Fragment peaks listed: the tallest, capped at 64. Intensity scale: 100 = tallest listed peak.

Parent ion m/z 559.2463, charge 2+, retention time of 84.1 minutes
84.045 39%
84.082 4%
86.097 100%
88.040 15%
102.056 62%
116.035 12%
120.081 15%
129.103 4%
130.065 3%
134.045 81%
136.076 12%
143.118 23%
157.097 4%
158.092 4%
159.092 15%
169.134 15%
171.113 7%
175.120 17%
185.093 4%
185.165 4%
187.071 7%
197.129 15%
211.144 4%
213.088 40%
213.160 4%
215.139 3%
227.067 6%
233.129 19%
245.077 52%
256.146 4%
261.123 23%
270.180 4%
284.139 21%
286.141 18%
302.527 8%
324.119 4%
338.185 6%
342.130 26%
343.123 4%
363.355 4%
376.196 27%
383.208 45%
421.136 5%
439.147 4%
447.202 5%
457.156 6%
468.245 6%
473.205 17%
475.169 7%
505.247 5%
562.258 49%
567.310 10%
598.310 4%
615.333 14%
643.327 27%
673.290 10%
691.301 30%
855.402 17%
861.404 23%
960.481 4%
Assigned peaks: 134.045: y1+; 475.169: y4+; 284.139: b2+; 383.208: b3+; 643.327: b5+; 855.402: b7+; 116.035: y1-H2O+; 245.077: y2-H2O+; 457.156: y4-H2O+; 256.146: a2+; 615.333: a5+; 324.119: PDE-H2O internal; 342.130: PDE internal; 473.205: PYPD internal; 84.045: imm(E-H2O); 88.040: imm(D); 102.056: imm(E); 136.076: imm(Y); 159.092: imm(W)
Best candidate: WPVPYPDED
Reliability: 98%
Elemental formula: C53H68N10O17
Monoisotopic mass: 1116.4764 Da
Cleavages seen: 5 of 8
Order not fixed by the main ion series: W1-P2, P4-Y5, P6-D7

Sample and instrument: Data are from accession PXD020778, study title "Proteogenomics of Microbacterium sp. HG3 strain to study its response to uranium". The sample analysed here came from Microbacterium sp. Sample conditions: strain: HG3. The digestion used trypsin. Note that the instrument was Q Exactive HF.